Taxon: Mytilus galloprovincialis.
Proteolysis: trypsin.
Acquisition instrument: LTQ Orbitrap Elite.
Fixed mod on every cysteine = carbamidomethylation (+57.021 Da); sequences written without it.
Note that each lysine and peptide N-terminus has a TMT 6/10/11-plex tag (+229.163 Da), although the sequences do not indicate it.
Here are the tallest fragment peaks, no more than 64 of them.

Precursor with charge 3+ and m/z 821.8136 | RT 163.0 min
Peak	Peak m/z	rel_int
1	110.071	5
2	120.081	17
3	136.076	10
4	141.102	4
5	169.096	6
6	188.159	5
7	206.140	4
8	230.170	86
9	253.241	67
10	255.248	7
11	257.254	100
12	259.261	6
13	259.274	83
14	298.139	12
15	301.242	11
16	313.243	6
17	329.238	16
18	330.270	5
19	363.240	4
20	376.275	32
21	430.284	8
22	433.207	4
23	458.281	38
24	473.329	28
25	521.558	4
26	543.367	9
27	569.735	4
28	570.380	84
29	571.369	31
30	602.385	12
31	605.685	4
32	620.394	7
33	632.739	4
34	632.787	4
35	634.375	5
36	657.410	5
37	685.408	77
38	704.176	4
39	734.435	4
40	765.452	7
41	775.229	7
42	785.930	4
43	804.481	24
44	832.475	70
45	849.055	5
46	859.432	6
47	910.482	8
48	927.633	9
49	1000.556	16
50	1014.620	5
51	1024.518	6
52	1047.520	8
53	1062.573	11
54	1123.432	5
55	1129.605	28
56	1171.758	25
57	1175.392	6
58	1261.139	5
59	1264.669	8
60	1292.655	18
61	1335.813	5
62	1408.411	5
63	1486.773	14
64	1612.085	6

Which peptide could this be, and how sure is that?
VEINFPAEYPFKPPK [99%]

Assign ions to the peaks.
| m/z | ion |
|---|---|
| 230.170 | intact tag |
| 570.380 | y3 |
| 685.408 | b4 |
| 832.475 | b5 |
| 458.281 | b2 |
| 376.275 | y1 |
| 571.369 | b3 |
| 473.329 | y2 |
| 1129.605 | b8 |
| 1171.758 | y6 |
| 804.481 | a5 |
| 120.081 | immonium F |
| 329.238 | b1 |
| 1000.556 | b7 |
| 298.139 | internal PAE |
| 602.385 | internal PFK |
| 301.242 | a1 |
| 136.076 | immonium Y |
| 927.633 | y4 |
| 543.367 | a3 |
| 430.284 | a2 |
| 765.452 | internal YPFK |
| 169.096 | internal PA |
| 657.410 | a4 |
| 141.102 | internal PA-28 |

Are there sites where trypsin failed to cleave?
No.

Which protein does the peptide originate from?
E2 ubiquitin-conjugating enzyme (MGAL_10B004795, A0A8B6HL49), residues 53 to 67.

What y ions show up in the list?
y1, y2, y3, y4 and y6.

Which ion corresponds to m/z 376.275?
Identity of m/z 376.275: y1 - the last residue (K), charge 1+.